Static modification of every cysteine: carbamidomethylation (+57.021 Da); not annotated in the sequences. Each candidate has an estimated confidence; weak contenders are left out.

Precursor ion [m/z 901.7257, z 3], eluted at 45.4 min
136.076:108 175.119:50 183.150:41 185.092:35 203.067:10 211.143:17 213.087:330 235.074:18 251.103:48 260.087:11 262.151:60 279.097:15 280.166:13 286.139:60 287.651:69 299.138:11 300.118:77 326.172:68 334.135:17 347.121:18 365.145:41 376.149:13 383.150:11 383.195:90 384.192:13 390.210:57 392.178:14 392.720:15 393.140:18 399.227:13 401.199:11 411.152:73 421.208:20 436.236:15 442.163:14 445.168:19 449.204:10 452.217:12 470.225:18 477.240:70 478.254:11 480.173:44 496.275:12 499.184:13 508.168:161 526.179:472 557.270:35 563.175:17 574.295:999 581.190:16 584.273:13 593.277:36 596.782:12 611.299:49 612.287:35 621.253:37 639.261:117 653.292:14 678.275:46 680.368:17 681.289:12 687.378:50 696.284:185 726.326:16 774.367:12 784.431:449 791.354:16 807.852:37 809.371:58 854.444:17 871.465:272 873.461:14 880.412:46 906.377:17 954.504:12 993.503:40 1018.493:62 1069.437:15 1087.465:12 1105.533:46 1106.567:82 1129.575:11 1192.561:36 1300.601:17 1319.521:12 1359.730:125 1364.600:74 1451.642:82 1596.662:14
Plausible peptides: {"Q[Deamidated]DSPDLGLDYYSGDSSMSPLPSQSR": "85%"}
Mods: deamidation on Q1
Elemental formula: C113H171N29O46S
Precursor error: -3.7 ppm
Matched intensity: 72%
Source protein: Transcription factor Gibbin (AHDC1, Q5TGY3)
Organism: Homo sapiens
Precursor neutral mass: 2702.155 Da
Order not fixed by the main ion series: Q1-M17
Peak labels:
Imm-Y 136.076
y1 175.119
internal PL-CO 183.150
internal SP 185.092
internal DS 203.067
internal PL 211.143
internal PD 213.087
internal YS 251.103
internal SGD 260.087
y2 262.151
internal DY 279.097
internal DLG 286.139
y5 2+ 287.651
internal DSP 300.118
internal PDL 326.172
internal SGDS 347.121
internal PDLG 383.195
y3 390.210
y7 2+ 392.720
internal DLGL 399.227
b4-H2O 411.152
y8 2+ 436.236
internal DYY 442.163
internal GLDY 449.204
y4 477.240
internal PDLGL 496.275
b5-H2O 526.179
y5-NH3 557.270
y5 574.295
b6-H2O 639.261
y6 687.378
b7-H2O 696.284
y7 784.431
y15-NH3 2+ 791.354
b8-H2O 809.371
y8-NH3 854.444
y8 871.465
b10-H2O 1087.465

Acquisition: The sample was obtained from Homo sapiens. Dissociation method: HCD.